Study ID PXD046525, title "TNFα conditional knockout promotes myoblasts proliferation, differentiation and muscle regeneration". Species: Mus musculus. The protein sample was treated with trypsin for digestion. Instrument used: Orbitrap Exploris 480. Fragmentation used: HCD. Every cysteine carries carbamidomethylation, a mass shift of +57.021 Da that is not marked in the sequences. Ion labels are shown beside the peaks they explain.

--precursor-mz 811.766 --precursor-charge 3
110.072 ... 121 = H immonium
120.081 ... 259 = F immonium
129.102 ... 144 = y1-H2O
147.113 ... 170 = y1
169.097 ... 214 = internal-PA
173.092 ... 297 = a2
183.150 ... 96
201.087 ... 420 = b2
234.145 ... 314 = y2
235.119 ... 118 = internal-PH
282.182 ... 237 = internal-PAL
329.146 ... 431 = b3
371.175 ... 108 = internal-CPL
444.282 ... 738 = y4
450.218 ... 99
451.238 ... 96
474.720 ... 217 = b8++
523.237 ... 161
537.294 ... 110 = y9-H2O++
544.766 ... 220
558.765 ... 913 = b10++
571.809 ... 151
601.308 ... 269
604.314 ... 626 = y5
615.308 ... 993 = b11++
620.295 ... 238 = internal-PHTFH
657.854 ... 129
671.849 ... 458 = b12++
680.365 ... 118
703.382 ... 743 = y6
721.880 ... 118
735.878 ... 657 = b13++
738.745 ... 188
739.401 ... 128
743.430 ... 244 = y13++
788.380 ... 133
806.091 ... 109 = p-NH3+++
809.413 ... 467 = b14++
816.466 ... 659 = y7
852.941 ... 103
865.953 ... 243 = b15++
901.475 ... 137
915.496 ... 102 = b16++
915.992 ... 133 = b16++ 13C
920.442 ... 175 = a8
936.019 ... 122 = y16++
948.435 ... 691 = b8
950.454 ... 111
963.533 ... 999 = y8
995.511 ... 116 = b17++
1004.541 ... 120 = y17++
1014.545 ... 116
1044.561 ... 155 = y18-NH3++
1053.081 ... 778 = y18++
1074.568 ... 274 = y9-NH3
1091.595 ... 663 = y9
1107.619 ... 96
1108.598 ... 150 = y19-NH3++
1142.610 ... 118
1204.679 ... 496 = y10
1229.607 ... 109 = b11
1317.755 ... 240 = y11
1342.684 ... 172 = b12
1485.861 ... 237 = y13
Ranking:
  AEQPHTFHPALLQFLVCPLSK (prob. 0.99)
Modifications: only the fixed ones
Explained intensity: 86%
Bonds covered: 15 of 20
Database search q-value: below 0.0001
Source protein: Protein preY, mitochondrial (Pyurf, Q9D1C3)
Organism: Mus musculus